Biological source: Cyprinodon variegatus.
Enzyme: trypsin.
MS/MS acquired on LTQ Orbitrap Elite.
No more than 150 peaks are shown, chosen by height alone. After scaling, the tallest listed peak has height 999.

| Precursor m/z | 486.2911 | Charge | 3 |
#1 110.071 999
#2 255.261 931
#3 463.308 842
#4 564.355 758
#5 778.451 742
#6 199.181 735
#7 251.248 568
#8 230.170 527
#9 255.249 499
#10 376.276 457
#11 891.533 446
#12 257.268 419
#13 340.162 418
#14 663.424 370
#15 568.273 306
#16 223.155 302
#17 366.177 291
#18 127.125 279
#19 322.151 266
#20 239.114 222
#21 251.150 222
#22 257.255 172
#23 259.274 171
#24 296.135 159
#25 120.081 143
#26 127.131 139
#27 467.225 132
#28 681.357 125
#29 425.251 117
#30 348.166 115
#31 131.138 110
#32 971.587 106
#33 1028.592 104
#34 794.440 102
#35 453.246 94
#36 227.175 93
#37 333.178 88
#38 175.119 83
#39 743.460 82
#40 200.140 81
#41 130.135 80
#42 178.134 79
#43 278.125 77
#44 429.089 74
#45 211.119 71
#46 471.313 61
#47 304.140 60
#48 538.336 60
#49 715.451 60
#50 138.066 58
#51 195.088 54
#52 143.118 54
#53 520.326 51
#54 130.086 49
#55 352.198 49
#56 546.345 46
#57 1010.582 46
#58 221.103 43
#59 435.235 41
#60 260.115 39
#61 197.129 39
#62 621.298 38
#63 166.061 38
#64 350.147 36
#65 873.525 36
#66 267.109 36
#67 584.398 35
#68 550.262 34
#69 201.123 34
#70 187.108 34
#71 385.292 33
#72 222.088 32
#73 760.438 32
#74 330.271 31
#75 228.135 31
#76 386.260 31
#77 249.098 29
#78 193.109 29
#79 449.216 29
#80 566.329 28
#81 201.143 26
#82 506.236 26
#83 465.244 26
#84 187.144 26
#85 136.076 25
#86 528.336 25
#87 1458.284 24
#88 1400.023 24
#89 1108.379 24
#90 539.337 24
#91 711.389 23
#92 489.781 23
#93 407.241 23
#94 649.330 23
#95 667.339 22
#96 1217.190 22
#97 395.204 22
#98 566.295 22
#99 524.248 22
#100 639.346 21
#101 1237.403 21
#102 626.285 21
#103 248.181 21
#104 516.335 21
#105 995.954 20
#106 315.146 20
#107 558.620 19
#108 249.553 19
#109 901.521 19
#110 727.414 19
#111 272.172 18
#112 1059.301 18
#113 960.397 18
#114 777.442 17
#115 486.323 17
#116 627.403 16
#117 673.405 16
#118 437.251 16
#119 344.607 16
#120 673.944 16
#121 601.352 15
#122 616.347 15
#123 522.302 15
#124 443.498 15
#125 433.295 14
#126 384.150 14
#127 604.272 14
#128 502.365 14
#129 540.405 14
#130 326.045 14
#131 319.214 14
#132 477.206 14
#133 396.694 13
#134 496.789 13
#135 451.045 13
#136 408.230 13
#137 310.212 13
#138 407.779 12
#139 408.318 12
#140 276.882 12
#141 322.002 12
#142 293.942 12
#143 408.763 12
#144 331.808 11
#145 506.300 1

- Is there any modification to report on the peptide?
  Yes. To report: a TMT 6/10/11-plex tag on K11.

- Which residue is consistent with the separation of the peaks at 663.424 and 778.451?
  With a residue mass of 115.027, aspartate (D) matches the gap of 115.027.

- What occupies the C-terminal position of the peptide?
  Lysine [K].

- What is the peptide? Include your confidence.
  LITTHLDVTSK[TMT6plex]
Confidence: 0.99

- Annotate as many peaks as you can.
  y(1) 376.276
y(2) 463.308
y(3) 564.355
y(4) 663.424
y(5) 778.451
y(6) 891.533
y(7) 1028.592
b(2) 227.175
b(5) 566.329
b(7) 794.440
y(2)-H2O++ 223.155
y(3)-H2O 546.345
y(5)-H2O 760.438
y(6)-H2O 873.525
y(7)-H2O 1010.582
b(3)-H2O 310.212
a(2) 199.181
a(5) 538.336
VT internal 201.123
TH-CO internal 211.119
TH-H2O internal 221.103
TH internal 239.114
HL internal 251.150
TTH-H2O internal 322.151
TTH internal 340.162
THL internal 352.198
HLD internal 366.177
ITTH internal 453.246
HLDV internal 465.244
THLD internal 467.225
immonium H 110.071
whole tag 230.170
reporter 127.125
reporter 127.131
reporter 130.135
reporter 131.138
a(5) M+1 539.337